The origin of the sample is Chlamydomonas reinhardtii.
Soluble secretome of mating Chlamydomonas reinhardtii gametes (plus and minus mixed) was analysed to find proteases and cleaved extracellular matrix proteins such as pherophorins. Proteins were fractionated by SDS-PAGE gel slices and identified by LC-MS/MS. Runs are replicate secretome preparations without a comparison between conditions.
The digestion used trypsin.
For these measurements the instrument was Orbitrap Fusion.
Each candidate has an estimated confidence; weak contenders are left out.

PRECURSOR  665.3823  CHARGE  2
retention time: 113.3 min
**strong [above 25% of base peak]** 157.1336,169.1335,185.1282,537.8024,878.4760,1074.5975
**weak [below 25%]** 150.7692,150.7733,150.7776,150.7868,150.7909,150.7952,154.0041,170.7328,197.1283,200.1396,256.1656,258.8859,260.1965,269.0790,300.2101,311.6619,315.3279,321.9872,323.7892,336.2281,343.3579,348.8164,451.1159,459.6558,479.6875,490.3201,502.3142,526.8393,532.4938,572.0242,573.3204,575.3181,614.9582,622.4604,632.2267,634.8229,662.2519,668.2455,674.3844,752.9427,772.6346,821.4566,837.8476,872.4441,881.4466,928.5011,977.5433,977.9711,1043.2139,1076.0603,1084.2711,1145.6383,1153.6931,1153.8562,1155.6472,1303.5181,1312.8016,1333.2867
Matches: {"ALAPVGFVWELK": 0.99}
Modifications: none; Molecular formula: C66H100N14O15; Error: +0.6 ppm; Share of listed intensity explained: 47%; Cleavages seen: 8 of 11; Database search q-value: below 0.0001; Protein's organism: Chlamydomonas reinhardtii; Measured neutral mass: 1328.750 Da; Order not shown by the fragments: A1-L2, W9-E10, L11-K12
Fragment annotation:
y2 +LK: 260.20
y4 +WE: 575.32
y5 +V: 674.38
y6 +F: 821.46
y7 +G: 878.48
y8 +V: 977.54
y9 +P: 1074.60
y9²⁺: 537.80
y10 +A: 1145.64
y10²⁺: 573.32
b2 +AL: 185.13
b3 +A: 256.17
a2: 157.13
PV-CO internal: 169.13
PV internal: 197.13